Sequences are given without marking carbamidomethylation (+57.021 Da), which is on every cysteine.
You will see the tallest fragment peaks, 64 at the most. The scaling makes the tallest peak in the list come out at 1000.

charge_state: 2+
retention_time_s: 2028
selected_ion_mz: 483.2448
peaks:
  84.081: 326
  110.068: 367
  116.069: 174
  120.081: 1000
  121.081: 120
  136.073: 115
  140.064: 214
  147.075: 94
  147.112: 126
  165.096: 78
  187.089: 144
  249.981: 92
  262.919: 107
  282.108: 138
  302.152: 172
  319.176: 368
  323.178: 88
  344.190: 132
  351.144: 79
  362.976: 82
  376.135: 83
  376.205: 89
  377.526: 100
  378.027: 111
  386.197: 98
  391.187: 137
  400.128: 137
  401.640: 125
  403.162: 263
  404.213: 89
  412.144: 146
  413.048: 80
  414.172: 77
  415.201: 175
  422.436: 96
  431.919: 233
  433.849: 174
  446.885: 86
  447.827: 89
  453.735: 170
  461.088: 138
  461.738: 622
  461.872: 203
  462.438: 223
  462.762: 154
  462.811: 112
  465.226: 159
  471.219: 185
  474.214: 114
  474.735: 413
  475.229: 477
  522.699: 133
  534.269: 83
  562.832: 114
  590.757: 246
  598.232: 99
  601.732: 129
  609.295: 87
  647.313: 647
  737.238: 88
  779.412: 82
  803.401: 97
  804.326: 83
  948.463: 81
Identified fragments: [(84.081, "imm. K-NH3"), (120.081, "imm. F"), (147.112, "y(1)"), (302.152, "b(2)-NH3"), (319.176, "b(2)"), (404.213, "y(3)"), (474.735, "precursor-NH3^2+"), (647.313, "y(5)")]
Ranking:
1. FK(+43.01)GWEQK (0.85)
Modifications: carbamylation on K2; Chemical formula: C45H64N12O12; Calculated monoisotopic mass: 964.4767 Da; Error: -1.7 ppm; Neutral mass: 964.475 Da

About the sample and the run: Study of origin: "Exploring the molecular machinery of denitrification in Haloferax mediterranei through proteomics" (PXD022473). Species sampled: Haloferax mediterranei ATCC 33500. The enzyme used for digestion was trypsin. The method of fragmentation was CID.